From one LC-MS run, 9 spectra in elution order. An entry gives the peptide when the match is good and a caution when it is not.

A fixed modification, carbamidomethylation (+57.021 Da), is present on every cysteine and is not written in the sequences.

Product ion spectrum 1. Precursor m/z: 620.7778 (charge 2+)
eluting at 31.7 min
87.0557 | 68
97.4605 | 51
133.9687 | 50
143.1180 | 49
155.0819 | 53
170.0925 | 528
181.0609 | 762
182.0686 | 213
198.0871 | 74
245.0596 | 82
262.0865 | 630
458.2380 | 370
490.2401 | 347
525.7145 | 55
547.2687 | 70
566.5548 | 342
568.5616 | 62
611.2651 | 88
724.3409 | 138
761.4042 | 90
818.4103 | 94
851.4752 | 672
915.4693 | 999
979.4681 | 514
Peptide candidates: none found

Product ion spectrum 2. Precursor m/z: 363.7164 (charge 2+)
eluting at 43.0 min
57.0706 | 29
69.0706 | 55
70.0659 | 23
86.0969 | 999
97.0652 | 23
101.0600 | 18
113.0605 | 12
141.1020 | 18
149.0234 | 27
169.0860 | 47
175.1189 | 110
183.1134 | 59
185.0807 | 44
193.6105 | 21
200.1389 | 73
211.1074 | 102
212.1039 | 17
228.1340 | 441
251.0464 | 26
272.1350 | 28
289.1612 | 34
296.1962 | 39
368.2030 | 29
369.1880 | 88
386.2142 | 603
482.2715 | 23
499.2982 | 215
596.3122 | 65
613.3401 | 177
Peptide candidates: unidentified

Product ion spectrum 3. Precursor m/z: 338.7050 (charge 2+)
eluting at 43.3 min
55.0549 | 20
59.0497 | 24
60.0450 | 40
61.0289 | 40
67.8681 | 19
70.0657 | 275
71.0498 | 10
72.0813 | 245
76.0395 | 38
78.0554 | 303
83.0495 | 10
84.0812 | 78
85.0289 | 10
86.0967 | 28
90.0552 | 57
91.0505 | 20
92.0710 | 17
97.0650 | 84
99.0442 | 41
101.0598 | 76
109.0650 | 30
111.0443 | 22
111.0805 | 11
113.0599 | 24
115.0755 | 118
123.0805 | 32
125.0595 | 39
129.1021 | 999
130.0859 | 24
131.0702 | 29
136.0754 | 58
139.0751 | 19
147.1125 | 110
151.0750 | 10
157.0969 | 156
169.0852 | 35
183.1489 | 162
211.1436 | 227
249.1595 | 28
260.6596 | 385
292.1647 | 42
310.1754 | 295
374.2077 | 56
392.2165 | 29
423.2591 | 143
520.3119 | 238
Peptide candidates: none found

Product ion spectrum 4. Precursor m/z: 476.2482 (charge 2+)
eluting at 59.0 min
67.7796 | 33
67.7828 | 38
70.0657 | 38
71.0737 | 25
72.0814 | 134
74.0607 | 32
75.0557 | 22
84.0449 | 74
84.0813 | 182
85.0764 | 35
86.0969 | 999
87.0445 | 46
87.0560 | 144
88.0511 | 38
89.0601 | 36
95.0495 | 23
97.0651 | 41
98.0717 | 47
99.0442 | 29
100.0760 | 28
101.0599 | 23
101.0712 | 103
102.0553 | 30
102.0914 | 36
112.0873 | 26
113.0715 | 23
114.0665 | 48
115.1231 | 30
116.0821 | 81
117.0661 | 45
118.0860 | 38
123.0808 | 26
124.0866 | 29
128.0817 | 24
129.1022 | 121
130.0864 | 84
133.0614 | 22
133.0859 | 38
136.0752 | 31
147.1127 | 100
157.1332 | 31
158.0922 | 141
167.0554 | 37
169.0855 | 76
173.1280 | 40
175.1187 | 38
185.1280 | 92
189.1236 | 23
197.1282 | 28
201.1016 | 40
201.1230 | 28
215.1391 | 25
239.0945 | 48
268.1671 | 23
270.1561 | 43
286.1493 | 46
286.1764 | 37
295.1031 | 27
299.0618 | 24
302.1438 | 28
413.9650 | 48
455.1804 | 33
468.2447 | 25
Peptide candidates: no confident match

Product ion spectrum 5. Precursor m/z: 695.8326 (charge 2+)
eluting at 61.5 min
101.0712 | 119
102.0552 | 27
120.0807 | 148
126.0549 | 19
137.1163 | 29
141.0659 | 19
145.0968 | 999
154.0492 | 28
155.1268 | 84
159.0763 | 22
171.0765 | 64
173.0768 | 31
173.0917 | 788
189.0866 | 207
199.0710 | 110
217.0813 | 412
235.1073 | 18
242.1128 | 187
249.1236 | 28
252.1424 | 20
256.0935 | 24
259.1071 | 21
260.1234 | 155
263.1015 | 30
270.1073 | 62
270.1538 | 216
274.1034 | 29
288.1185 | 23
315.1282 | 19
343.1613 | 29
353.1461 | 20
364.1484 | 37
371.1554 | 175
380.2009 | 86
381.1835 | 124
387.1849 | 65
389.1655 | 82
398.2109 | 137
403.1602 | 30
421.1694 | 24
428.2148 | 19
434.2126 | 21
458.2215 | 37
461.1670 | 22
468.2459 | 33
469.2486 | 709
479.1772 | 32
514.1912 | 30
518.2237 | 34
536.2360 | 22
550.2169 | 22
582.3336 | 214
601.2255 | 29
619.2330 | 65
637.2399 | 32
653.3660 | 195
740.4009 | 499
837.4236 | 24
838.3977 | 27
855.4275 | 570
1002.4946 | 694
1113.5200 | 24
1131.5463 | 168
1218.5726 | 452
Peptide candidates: none found

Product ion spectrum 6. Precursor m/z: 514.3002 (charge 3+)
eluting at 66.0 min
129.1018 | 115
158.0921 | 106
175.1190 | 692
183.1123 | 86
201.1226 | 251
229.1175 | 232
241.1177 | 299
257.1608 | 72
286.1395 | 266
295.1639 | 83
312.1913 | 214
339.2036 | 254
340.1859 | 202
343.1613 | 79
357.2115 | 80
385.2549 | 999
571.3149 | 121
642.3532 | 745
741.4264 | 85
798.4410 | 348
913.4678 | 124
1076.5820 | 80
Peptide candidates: unassigned

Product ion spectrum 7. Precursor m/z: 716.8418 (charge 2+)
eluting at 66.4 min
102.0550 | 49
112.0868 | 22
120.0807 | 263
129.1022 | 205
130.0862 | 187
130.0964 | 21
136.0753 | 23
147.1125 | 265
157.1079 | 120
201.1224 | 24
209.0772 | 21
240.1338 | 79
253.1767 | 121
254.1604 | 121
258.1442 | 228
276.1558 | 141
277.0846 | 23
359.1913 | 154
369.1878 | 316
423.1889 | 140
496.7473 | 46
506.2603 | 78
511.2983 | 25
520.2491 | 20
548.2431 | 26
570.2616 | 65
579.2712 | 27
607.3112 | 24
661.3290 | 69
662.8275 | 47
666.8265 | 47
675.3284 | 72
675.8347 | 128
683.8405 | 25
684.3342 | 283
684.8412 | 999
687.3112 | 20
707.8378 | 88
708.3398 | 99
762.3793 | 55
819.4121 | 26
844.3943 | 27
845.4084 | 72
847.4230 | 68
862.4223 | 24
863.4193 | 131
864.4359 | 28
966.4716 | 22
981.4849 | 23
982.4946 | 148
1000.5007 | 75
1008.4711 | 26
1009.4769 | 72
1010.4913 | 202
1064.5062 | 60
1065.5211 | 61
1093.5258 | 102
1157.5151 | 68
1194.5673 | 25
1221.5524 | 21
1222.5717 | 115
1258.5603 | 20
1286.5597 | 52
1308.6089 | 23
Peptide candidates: none found

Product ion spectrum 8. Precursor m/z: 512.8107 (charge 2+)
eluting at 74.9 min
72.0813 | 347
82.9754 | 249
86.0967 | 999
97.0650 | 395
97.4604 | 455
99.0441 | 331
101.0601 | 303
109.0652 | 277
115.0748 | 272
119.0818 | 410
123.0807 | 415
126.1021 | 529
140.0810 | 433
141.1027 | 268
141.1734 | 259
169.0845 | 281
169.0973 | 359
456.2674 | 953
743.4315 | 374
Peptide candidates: unknown

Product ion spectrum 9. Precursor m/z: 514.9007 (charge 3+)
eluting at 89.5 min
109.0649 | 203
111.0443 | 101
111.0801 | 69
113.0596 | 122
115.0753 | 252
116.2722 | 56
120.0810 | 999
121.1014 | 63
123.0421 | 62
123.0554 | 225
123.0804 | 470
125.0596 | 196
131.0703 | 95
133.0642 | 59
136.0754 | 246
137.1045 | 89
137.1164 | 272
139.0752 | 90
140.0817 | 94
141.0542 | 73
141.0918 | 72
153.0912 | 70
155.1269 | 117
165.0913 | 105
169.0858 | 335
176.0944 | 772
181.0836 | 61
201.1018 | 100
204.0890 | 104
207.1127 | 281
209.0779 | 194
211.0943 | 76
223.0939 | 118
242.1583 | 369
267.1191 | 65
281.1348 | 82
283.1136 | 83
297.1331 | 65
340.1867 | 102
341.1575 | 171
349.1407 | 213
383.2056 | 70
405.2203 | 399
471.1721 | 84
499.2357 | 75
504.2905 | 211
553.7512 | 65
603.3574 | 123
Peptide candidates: no confident match

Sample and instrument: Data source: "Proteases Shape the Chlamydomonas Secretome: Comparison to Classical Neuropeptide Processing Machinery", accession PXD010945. Species of origin: Chlamydomonas reinhardtii. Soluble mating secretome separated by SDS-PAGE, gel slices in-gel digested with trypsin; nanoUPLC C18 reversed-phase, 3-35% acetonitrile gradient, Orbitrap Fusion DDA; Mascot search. The sample: material: soluble secretome of mating gametes; extract: SDS-PAGE gel slice, tryptic digest. The proteins were cleaved with trypsin. Mass spectrometer used: Orbitrap Fusion.